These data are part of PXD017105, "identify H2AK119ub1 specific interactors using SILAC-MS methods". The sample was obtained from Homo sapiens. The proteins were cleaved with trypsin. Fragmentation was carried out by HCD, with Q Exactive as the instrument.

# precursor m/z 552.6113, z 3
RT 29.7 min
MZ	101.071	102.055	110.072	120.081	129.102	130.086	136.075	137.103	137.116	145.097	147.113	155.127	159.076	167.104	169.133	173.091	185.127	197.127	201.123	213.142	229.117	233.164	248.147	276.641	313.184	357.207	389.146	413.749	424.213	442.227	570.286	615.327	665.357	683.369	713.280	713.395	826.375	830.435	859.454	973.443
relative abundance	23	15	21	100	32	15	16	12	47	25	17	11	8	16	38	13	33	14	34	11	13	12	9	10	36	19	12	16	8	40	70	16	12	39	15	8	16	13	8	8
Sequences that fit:
* TAEK[+8.0142]C[+57.0215]DLFIQEGAR[+10.0083] 0.99
Modified residues: a heavy SILAC label on K4, carbamidomethylation on C5 and a heavy SILAC label on R14; Theoretical neutral mass: 1654.8104 Da; Bonds covered: 7 of 13; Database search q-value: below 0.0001; Species: Homo sapiens; Measured neutral mass: 1654.812 Da; Residues whose order the peaks leave open: T1-A2, E3-L7, G12-A13
Fragment matches: 101.071 [Imm-Q] | 102.055 [Imm-E] | 120.081 [Imm-F] | 145.097 [a2] | 173.091 [b2] | 185.127 [y1] | 201.123 [int. DL-CO] | 229.117 [int. DL] | 276.641 [y5-H2O²⁺] | 313.184 [y3] | 389.146 [int. C[+57.0215]DL] | 424.213 [y4-H2O] | 442.227 [y4] | 570.286 [y5] | 665.357 [y6-H2O] | 683.369 [y6] | 826.375 [b7] | 830.435 [y7] | 973.443 [b8]